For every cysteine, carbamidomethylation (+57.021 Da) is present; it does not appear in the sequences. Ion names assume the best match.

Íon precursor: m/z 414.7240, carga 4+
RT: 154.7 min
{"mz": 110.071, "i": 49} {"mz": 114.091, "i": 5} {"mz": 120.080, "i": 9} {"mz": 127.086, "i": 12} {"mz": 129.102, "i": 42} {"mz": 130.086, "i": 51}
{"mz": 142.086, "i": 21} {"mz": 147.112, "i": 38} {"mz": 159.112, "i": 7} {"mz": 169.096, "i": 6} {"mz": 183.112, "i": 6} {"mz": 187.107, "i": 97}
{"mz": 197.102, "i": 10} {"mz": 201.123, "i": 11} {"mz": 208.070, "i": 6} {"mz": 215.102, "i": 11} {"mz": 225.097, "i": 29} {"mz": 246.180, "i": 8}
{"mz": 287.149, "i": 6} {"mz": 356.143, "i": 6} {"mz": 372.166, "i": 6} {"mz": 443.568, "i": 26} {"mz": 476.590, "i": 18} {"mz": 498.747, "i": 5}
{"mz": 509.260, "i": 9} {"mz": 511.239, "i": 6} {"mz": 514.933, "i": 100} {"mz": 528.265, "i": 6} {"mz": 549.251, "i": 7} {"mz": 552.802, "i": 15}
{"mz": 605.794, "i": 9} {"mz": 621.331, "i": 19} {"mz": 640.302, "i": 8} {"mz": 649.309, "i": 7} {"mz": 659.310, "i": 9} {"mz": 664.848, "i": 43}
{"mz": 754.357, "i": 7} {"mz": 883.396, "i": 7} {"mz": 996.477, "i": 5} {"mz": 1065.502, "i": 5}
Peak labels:
110.071: Imm-H
120.080: Imm-F
129.102: y(1)-H2O
130.086: y(1)-NH3
147.112: y(1)
159.112: int VS-CO
169.096: int VS-H2O
187.107: int VS
197.102: int SH-CO
201.123: a(2)
215.102: int DV
225.097: int SH
246.180: y(2)
356.143: int PEE
372.166: int SHF
443.568: y(11)³⁺
476.590: y(12)³⁺
514.933: y(13)³⁺
528.265: int SHFR
552.802: y(9)²⁺
605.794: b(10)²⁺
621.331: y(10)²⁺
664.848: y(11)²⁺
Top hit: LDVSHFRPEELSVK
Estimated confidence: very high
Mods: none | Calculated mass: 1654.8679 Da | Error: -0.6 ppm | Bonds covered: 8 of 13 | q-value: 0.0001 | Protein: Bm6045, isoform b (Bm6591, A0A1P6C8F6) | Neutral mass: 1654.867 Da | Order taken from the database: F6-E10, L11-S12

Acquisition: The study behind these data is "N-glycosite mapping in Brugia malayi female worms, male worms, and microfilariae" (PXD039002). The biological material was derived from Brugia malayi. Sample details: material: whole worms; time: adult male; treatment: PNGase F deglycosylation in 18O water; extract: total tryptic peptides (no enrichment). Digest: trypsin. Tandem mass spectra were obtained on Q Exactive.